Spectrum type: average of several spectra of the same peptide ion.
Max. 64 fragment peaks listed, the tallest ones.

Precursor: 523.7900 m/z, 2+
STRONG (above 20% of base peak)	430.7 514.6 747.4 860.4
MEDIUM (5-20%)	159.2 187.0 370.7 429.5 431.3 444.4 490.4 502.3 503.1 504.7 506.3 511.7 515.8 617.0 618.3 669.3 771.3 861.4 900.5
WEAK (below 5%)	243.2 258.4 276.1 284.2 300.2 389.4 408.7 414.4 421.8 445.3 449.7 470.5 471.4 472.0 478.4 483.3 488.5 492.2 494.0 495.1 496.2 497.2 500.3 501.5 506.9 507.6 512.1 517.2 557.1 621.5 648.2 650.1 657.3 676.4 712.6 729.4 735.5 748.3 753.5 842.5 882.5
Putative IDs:
1. SVLEQTLEK: 0.99
PTMs: none
Protein match: Actin-interacting protein 3 homolog (fat1, O13735)
Order taken from the database: S1-V2
Ion assignments: y7 (860.4); p-H2O++ (514.6); y7++ (430.7); y6 (747.4); y5 (618.3); b2 (187.0); y7 13C (861.4); a2 (159.2); y4 (490.4); b8 (900.5); b7 (771.3); b3 (300.2); y2 (276.1); y6 13C (748.3); b8-H2O (882.5); y7-H2O (842.5); y3 (389.4); y6-H2O (729.4)

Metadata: Taxon: Schizosaccharomyces pombe. Fragmented using CID. The fragment scans are low resolution (about ±0.5 m/z).